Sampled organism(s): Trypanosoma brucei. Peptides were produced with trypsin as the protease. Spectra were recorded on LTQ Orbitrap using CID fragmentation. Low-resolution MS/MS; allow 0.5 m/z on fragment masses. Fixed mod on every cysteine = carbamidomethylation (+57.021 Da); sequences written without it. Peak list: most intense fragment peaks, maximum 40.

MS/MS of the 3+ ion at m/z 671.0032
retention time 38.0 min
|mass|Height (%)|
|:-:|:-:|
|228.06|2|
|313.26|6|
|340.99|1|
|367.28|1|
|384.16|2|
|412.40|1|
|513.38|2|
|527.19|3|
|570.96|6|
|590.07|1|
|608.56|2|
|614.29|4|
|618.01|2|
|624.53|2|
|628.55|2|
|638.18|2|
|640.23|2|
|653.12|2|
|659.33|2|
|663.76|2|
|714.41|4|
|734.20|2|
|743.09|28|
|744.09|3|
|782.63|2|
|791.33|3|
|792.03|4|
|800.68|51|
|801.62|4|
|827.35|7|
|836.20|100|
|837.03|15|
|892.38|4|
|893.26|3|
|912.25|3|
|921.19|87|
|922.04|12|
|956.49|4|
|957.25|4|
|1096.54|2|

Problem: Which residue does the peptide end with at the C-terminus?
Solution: Arginine (R)

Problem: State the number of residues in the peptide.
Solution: Residues: 19.

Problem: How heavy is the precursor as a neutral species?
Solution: A neutral mass of 2009.988 Da follows from (m/z − 1.00728) × 3.

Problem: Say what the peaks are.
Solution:
mz,ion
313.26,a4
527.19,b6
570.96,y9 2+
628.55,y10 2+
638.18,y18 3+
714.41,y12 2+
743.09,y13 2+
791.33,y14-H2O 2+
800.68,y14 2+
836.20,y15 2+
892.38,y16 2+
921.19,y17 2+
956.49,y18 2+

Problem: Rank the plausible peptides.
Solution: VAGLADGTADDAVREFFTR
Reliability: almost certain

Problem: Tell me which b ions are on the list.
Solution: b6.

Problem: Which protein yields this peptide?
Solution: RNA-binding protein, putative (30M24.225, Q586R7), residues 8 to 26.